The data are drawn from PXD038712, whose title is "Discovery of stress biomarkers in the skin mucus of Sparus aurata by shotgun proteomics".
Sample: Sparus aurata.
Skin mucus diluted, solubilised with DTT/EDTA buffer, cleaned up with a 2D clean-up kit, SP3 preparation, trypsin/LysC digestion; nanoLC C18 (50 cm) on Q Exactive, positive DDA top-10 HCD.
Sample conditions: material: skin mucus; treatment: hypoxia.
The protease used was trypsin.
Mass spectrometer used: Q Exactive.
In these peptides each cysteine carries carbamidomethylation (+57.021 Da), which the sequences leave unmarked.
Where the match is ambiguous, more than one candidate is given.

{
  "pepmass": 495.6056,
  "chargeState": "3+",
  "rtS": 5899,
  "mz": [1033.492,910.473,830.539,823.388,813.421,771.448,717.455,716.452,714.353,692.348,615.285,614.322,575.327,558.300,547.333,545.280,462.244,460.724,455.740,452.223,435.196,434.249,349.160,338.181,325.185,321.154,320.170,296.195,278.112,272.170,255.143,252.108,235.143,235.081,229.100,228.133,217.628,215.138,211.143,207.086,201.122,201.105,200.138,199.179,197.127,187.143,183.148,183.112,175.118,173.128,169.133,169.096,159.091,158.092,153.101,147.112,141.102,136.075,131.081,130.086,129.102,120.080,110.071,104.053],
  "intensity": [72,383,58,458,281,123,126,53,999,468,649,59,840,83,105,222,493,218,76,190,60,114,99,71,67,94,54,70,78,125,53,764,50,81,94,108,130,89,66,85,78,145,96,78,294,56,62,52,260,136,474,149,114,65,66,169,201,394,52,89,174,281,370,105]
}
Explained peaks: y1 +R = 175.118, y2 +Y = 338.181, y3 +N = 452.223, y4 +Y = 615.285, y5 +V = 714.353, y6 +V = 813.421, y7 +P = 910.473, y7++ = 455.740, b2 +HN = 252.108, b3 +P = 349.160, b4 +L = 462.244, b5 +L = 575.327, b7 +PV = 771.448, y1-NH3 = 158.092, y2-H2O = 320.170, y2-NH3 = 321.154, y3-NH3 = 435.196, b2-NH3 = 235.081, b5-NH3 = 558.300, a4 = 434.249, a5 = 547.333, internal PV-CO = 169.133, internal PL-CO = 183.148, internal PV = 197.127, internal PL = 211.143, internal YN = 278.112, internal PVV = 296.195, internal NPL = 325.185, imm(H) = 110.071, imm(Y) = 136.075
Ranking:
1. HNPLLPVVYNYR - 99%
Molecular formula: C70H105N19O17 | Precursor mass error: +0.9 ppm | Cleavages seen: 10 of 11 | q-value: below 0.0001 | Protein match: Si:ch211-210b2.2 (LOC115569421, A0A671THX7) | Position in protein: 526-537 | Organism: Sparus aurata | Observed mass: 1483.795 Da | Order not fixed by the main ion series: H1-N2